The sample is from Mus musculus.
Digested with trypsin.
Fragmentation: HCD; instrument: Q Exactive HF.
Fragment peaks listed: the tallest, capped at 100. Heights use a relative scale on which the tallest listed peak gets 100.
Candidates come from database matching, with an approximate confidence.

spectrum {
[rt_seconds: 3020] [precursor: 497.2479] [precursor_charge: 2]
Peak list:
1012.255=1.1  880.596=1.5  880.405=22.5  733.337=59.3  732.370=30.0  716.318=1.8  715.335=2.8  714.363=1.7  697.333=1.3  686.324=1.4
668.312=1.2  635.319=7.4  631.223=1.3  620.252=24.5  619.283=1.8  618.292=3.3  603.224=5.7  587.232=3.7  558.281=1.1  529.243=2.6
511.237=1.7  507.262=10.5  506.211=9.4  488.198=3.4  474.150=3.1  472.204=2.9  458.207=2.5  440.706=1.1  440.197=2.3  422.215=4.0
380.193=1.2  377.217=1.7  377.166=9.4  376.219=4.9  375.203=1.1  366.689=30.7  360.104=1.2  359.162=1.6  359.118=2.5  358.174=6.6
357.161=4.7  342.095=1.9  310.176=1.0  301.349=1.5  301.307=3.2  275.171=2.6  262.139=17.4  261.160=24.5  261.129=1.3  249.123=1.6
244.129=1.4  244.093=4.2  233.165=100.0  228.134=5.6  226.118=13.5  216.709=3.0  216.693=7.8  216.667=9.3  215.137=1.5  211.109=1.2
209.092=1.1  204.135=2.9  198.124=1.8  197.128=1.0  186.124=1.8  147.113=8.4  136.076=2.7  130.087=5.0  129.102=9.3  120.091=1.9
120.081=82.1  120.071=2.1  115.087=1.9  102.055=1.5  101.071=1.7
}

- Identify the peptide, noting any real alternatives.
  LFLNEDDK
Confidence: almost certain, 99%

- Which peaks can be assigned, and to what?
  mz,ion
233.165,a2
120.081,imm F
733.337,y6
620.252,y5
261.160,b2
880.405,y7
262.139,y2
506.211,y4
377.166,y3
129.102,y1-H2O
147.113,y1
603.224,y5-NH3
228.134,int(LN)
130.087,y1-NH3
244.093,int(NE)
488.198,y4-H2O
474.150,int(NEDD)
472.204,int(LNED)
715.335,b6-NH3
359.118,int(NED)
342.095,int(EDD-H2O)
102.055,imm E
244.129,y2-H2O
360.104,int(EDD)
440.706,y7++
375.203,int(FLN)

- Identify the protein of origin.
  Glutaminase kidney isoform, mitochondrial (Gls, D3Z7P3), residues 326 to 333.

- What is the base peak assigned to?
  For m/z 233.165, the assignment is a2: the first 2 residues (LF), charge 1+, minus CO.